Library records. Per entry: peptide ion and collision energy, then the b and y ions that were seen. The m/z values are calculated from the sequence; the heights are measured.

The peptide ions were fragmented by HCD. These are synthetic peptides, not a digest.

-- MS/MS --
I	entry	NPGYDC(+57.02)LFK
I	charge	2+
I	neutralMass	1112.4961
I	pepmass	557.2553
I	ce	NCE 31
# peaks
147.113 (38.5) [y(1)+]
212.103 (18.9) [b(2)+]
269.124 (51.4) [b(3)+]
294.181 (26.8) [y(2)+]
500.234 (100.0) [y(8)++]
567.296 (34.9) [y(4)+]
682.323 (26.6) [y(5)+]
845.386 (24.8) [y(6)+]
902.408 (53.5) [y(7)+]
999.460 (15.4) [y(8)+]

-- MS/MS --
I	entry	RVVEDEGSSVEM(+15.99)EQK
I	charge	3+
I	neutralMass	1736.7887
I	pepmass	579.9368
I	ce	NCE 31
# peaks
147.113 (14.0) [y(1)+]
242.648 (1.9) [b(4)++]
256.177 (5.0) [b(2)+]
275.171 (11.8) [y(2)+]
300.161 (1.5) [b(5)++]
340.650 (2.1) [y(5)++]
355.245 (25.2) [b(3)+]
364.682 (8.2) [b(6)++]
390.184 (8.8) [y(6)++]
393.193 (7.0) [b(7)++]
404.214 (8.0) [y(3)+]
433.700 (2.3) [y(7)++]
436.709 (5.0) [b(8)++]
477.216 (1.1) [y(8)++]
484.288 (33.5) [b(4)+]
551.249 (26.4) [y(4)+]
594.281 (0.8) [b(11)++]
599.315 (100.0) [b(5)+]
680.292 (95.5) [y(5)+]
728.357 (44.5) [b(6)+]
779.360 (39.6) [y(6)+]
785.379 (66.3) [b(7)+]
866.392 (33.0) [y(7)+]
872.411 (23.8) [b(8)+]
953.424 (9.7) [y(8)+]
959.443 (25.5) [b(9)+]
1010.446 (8.6) [y(9)+]
1058.511 (6.4) [b(10)+]
1187.554 (2.9) [b(11)+]

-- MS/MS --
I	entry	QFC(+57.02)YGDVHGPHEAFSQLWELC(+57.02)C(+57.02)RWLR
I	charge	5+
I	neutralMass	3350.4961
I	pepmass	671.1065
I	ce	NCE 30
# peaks
175.119 (9.3) [y(1)+]
276.134 (3.8) [b(2)+]
288.203 (0.7) [y(2)+]
395.711 (0.9) [y(5)++]
436.165 (1.2) [b(3)+]
460.222 (0.6) [y(9)+++]
474.282 (1.3) [y(3)+]
475.726 (3.5) [y(6)++]
476.531 (0.9) [b(12)+++]
532.268 (20.1) [y(7)++]
596.789 (44.6) [y(8)++]
685.329 (1.1) [y(15)+++]
689.829 (100.0) [y(9)++]
746.371 (38.9) [y(10)++]
782.374 (4.2) [y(18)+++]
810.400 (10.0) [y(11)++]
828.060 (2.8) [y(19)+++]
853.916 (15.7) [y(12)++]
866.862 (6.4) [b(15)++]
899.425 (2.5) [y(21)+++]
918.432 (3.2) [y(22)+++]
927.451 (6.7) [y(13)++]
962.969 (4.9) [y(14)++]
1027.490 (2.3) [y(15)++]
1144.546 (1.0) [y(17)++]
1173.057 (2.2) [y(18)++]

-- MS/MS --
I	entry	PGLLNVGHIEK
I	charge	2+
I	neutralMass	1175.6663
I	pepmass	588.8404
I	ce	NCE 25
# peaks
147.113 (39.5) [y(1)+]
155.081 (52.1) [b(2)+]
268.166 (100.0) [b(3)+]
276.155 (37.9) [y(2)+]
381.250 (39.3) [b(4)+]
389.239 (25.4) [y(3)+]
394.724 (5.1) [b(8)++]
451.266 (5.2) [b(9)++]
495.293 (24.5) [b(5)+]
511.803 (25.5) [y(9)++]
515.788 (43.2) [b(10)++]
526.298 (7.9) [y(4)+]
540.314 (38.5) [y(10)++]
583.320 (87.7) [y(5)+]
594.361 (41.7) [b(6)+]
682.388 (41.9) [y(6)+]
788.441 (35.3) [b(8)+]
796.431 (90.1) [y(7)+]
901.525 (27.5) [b(9)+]
909.515 (74.6) [y(8)+]
1022.599 (21.1) [y(9)+]
1030.568 (35.8) [b(10)+]
1079.621 (43.0) [y(10)+]

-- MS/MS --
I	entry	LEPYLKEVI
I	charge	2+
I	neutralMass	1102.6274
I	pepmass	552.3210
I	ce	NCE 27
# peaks
132.102 (5.8) [y(1)+]
231.170 (1.4) [y(2)+]
243.134 (26.8) [b(2)+]
340.187 (0.3) [b(3)+]
360.213 (0.3) [y(3)+]
382.731 (0.4) [y(6)++]
431.258 (100.0) [y(7)++]
437.239 (0.3) [b(7)++]
488.308 (4.6) [y(4)+]
495.779 (0.3) [y(8)++]
601.392 (9.1) [y(5)+]
616.334 (0.6) [b(5)+]
744.429 (0.3) [b(6)+]
764.455 (5.3) [y(6)+]
861.508 (39.0) [y(7)+]
873.472 (1.9) [b(7)+]
972.540 (3.1) [b(8)+]
990.551 (0.4) [y(8)+]

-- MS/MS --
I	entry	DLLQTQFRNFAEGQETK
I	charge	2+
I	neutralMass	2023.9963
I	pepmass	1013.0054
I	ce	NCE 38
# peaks
147.113 (44.0) [y(1)+]
229.118 (100.0) [b(2)+]
248.160 (67.1) [y(2)+]
342.202 (26.5) [b(3)+]
377.203 (12.3) [y(3)+]
470.261 (3.4) [b(4)+]
505.262 (3.1) [y(4)+]
512.241 (2.7) [y(9)++]
562.283 (27.9) [y(5)+]
571.309 (4.0) [b(5)+]
691.326 (9.6) [y(6)+]
762.363 (8.9) [y(7)+]
846.436 (2.7) [b(7)+]
909.431 (5.6) [y(8)+]
1002.537 (10.9) [b(8)+]
1023.474 (4.1) [y(9)+]
1116.580 (9.0) [b(9)+]
1263.648 (7.6) [b(10)+]
1326.644 (9.5) [y(11)+]
1334.685 (7.1) [b(11)+]
1454.702 (5.8) [y(12)+]
1463.728 (18.8) [b(12)+]
1520.749 (7.8) [b(13)+]
1555.750 (14.6) [y(13)+]
1648.808 (5.3) [b(14)+]
1683.808 (3.7) [y(14)+]
1777.850 (2.8) [b(15)+]

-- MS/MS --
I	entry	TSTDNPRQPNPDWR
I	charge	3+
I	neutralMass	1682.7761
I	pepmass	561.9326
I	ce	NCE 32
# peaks
175.119 (18.9) [y(1)+]
189.087 (25.2) [b(2)+]
287.143 (10.3) [y(4)++]
344.164 (9.4) [y(5)++]
361.198 (100.0) [y(2)+]
392.690 (3.5) [y(6)++]
534.770 (6.6) [y(8)++]
556.260 (9.5) [b(10)++]
573.278 (26.9) [y(4)+]
583.297 (40.4) [y(9)++]
640.318 (40.9) [y(10)++]
687.321 (11.8) [y(5)+]
697.832 (28.7) [y(11)++]
748.355 (60.8) [y(12)++]
755.339 (6.8) [b(13)++]
784.374 (15.2) [y(6)+]
791.871 (31.2) [y(13)++]
912.432 (4.7) [y(7)+]

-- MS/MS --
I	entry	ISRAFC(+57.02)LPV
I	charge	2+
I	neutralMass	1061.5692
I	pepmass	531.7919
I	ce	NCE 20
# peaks
118.086 (0.9) [y(1)+]
201.123 (0.9) [b(2)+]
215.139 (100.0) [y(2)+]
328.223 (4.8) [y(3)+]
357.224 (0.9) [b(3)+]
368.184 (3.7) [b(6)++]
424.726 (8.2) [b(7)++]
473.252 (11.5) [b(8)++]
488.254 (1.1) [y(4)+]
575.330 (2.3) [b(5)+]
706.359 (0.3) [y(6)+]
735.361 (8.5) [b(6)+]
848.445 (88.5) [b(7)+]
862.460 (0.7) [y(7)+]
949.492 (0.7) [y(8)+]

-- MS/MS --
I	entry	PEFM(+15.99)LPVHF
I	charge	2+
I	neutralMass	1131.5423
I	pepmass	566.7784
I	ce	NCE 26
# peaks
166.086 (7.1) [y(1)+]
227.103 (70.8) [b(2)+]
303.145 (60.6) [y(2)+]
374.171 (18.2) [b(3)+]
380.197 (1.2) [y(6)++]
402.214 (3.3) [y(3)+]
453.731 (11.3) [y(7)++]
484.239 (100.0) [b(8)++]
499.266 (46.7) [y(4)+]
518.252 (1.9) [y(8)++]
521.206 (18.5) [b(4)+]
612.350 (21.4) [y(5)+]
634.291 (39.2) [b(5)+]
731.343 (5.9) [b(6)+]
759.386 (20.9) [y(6)+]
830.412 (62.6) [b(7)+]
906.454 (91.3) [y(7)+]
967.471 (2.7) [b(8)+]
1035.497 (33.8) [y(8)+]

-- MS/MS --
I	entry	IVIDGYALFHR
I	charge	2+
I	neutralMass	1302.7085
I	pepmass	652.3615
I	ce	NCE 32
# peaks
175.119 (23.2) [y(1)+]
213.160 (64.9) [b(2)+]
312.178 (4.1) [y(2)+]
322.187 (2.7) [y(5)++]
432.230 (5.6) [y(7)++]
459.246 (15.3) [y(3)+]
489.743 (19.6) [y(8)++]
546.285 (23.7) [y(9)++]
572.330 (13.2) [y(4)+]
595.819 (2.6) [y(10)++]
643.367 (18.0) [y(5)+]
806.431 (12.2) [y(6)+]
863.452 (35.1) [y(7)+]
978.479 (100.0) [y(8)+]
1091.563 (80.4) [y(9)+]
1190.632 (4.8) [y(10)+]

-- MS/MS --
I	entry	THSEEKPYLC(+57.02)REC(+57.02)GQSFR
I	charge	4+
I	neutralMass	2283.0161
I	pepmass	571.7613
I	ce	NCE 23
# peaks
175.119 (1.5) [y(1)+]
239.114 (34.0) [b(2)+]
326.146 (1.9) [b(3)+]
356.667 (1.4) [b(6)++]
405.193 (1.2) [b(7)++]
455.188 (3.9) [b(4)+]
486.725 (3.1) [b(8)++]
524.906 (31.3) [y(12)+++]
543.267 (1.6) [b(9)++]
584.231 (7.9) [b(5)+]
600.256 (4.4) [y(9)++]
610.619 (7.6) [y(14)+++]
653.633 (4.8) [y(15)+++]
656.798 (7.1) [y(10)++]
682.644 (100.0) [y(16)+++]
712.326 (7.6) [b(6)+]
728.330 (2.3) [y(17)+++]
738.330 (5.8) [y(11)++]
786.856 (23.1) [y(12)++]

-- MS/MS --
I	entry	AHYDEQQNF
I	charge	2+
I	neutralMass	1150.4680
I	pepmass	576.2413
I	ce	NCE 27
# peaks
166.086 (39.8) [y(1)+]
209.103 (28.4) [b(2)+]
280.129 (42.0) [y(2)+]
372.167 (17.1) [b(3)+]
372.651 (44.6) [b(6)++]
408.188 (7.6) [y(3)+]
436.680 (16.1) [b(7)++]
487.194 (29.8) [b(4)+]
493.702 (17.5) [b(8)++]
616.236 (67.9) [b(5)+]
744.295 (100.0) [b(6)+]
872.353 (94.4) [b(7)+]
986.396 (31.8) [b(8)+]

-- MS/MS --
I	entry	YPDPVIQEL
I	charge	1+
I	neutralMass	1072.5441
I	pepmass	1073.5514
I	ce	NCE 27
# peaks
261.123 (14.1) [b(2)+]
376.150 (36.3) [b(3)+]
389.203 (18.2) [y(3)+]
473.203 (13.8) [b(4)+]
502.287 (12.8) [y(4)+]
572.271 (100.0) [b(5)+]
685.356 (98.7) [b(6)+]
698.408 (77.7) [y(6)+]
813.414 (73.1) [b(7)+]
910.488 (20.9) [y(8)+]
942.457 (61.9) [b(8)+]

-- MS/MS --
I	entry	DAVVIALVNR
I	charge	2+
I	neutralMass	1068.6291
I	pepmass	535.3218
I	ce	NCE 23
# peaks
175.119 (1.0) [y(1)+]
187.071 (27.4) [b(2)+]
286.140 (80.1) [b(3)+]
289.162 (10.5) [y(2)+]
343.221 (1.4) [y(6)++]
385.208 (52.7) [b(4)+]
388.230 (21.8) [y(3)+]
392.756 (7.1) [y(7)++]
442.290 (9.8) [y(8)++]
498.292 (19.7) [b(5)+]
501.314 (28.1) [y(4)+]
569.329 (16.0) [b(6)+]
572.352 (68.9) [y(5)+]
682.413 (7.0) [b(7)+]
685.436 (100.0) [y(6)+]
781.482 (1.6) [b(8)+]
784.504 (86.7) [y(7)+]
883.572 (8.3) [y(8)+]